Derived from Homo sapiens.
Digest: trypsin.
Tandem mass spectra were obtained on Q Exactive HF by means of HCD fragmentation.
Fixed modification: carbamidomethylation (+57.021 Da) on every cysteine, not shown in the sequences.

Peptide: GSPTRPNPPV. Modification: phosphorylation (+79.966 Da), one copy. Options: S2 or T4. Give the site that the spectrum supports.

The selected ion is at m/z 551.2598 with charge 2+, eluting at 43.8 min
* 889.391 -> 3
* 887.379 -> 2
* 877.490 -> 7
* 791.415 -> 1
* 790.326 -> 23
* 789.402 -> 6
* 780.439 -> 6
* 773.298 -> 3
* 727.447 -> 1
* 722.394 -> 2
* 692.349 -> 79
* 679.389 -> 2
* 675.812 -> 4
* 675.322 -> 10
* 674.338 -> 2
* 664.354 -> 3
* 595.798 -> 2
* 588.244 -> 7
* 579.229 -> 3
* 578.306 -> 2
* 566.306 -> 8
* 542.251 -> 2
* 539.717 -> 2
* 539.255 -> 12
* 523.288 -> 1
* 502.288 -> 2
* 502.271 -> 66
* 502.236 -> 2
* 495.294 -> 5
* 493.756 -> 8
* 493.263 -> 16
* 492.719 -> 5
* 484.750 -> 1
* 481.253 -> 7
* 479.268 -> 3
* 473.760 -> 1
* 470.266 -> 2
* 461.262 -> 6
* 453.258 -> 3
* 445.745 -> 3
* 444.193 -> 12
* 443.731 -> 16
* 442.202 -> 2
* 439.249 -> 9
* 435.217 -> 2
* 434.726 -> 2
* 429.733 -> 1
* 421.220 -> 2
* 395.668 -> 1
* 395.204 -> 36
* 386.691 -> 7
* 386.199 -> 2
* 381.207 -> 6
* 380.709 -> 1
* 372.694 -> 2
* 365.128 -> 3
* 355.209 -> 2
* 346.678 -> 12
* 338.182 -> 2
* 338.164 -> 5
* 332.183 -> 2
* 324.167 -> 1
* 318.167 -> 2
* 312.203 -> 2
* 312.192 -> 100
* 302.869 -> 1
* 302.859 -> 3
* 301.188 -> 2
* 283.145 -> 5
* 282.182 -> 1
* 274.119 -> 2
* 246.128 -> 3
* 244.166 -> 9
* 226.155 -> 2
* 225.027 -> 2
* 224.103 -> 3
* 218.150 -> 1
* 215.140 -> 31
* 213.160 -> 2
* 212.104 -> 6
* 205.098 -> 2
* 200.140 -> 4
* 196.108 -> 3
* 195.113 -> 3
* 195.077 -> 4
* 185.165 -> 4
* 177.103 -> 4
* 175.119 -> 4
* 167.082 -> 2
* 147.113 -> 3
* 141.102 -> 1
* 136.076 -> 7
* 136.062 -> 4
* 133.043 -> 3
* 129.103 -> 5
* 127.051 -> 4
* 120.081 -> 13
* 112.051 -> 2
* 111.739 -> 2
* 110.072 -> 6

Localized to S2: GS(ph)PTRPNPPV. The modification must be on S2, not on T4, to fit y8++ at 439.249, y7 at 780.439 and y8 at 877.490.

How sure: 0.99
Fragment assignments:
312.192 y3
692.349 b7-H3PO4
502.271 precursor-H3PO4++
395.204 b8-H3PO4++
215.140 y2
790.326 b7
443.731 b9-H3PO4++
444.193 b8++
346.678 b7-H3PO4++
439.249 y8++
566.306 int PTRPN
481.253 b5-H3PO4
877.490 y8
780.439 y7
212.104 int PN
789.402 b8-H3PO4
492.719 b9++
127.051 b2-H3PO4
773.298 b7-NH3
224.103 b3-H3PO4
195.113 int PP
579.229 b5
225.027 b2
355.209 int PTR
679.389 y6
578.306 b6-H3PO4
887.379 b8
542.251 precursor-H2O++
473.760 y9-H3PO4++
395.668 b7++
523.288 y5